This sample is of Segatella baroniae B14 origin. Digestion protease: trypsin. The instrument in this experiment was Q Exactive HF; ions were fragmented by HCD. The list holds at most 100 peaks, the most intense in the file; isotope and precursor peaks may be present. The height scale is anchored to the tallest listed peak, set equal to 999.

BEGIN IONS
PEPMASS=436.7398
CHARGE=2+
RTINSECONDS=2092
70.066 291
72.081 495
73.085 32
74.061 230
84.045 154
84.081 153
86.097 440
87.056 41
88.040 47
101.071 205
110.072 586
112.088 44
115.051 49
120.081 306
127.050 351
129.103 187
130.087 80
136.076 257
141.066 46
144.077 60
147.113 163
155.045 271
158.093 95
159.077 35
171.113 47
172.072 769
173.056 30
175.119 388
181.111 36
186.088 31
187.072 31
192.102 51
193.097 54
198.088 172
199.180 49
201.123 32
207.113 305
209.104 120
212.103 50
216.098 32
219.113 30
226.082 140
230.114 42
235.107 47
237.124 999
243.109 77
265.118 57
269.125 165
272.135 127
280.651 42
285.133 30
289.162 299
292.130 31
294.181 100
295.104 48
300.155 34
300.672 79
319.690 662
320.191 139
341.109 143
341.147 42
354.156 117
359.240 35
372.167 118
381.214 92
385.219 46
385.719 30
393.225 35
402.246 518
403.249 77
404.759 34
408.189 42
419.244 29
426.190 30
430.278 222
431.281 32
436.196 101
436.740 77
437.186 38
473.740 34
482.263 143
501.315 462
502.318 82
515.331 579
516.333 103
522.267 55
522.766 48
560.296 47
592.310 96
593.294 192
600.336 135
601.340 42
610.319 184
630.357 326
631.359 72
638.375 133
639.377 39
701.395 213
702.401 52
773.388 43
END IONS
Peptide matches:
1. SFHAAALR (secure, 99%)
Modifications: none; Molecular formula: C39H61N13O10; Cleavages seen: 6 of 7; Source protein: Putative membrane protein (PBR_0103, D8E0Q3); Protein positions: 218-225; Species: Segatella baroniae; Neutral mass: 871.465 Da
Annotated peaks: 86.10 immonium L/I, 110.07 immonium H, 112.09 immonium R-NH3, 120.08 immonium F, 158.09 y1-NH3+, 175.12 y1+, 207.11 a2+, 235.11 b2+, 319.69 y6++, 320.19 y6++ iso1, 354.16 b3-H2O+, 359.24 y3+, 372.17 b3+, 393.23 y7++, 430.28 y4+, 431.28 y4+ iso1, 436.74 precursor++, 501.32 y5+, 502.32 y5+ iso1, 638.38 y6+, 639.38 y6+ iso1
Further peaks fit a co-eluting peptide: GNADLINR [z=2] - 172.07 b2+, 243.11 b3+, 289.16 y2+, 402.25 y3+, 515.33 y4+, 630.36 y5+, 701.40 y6+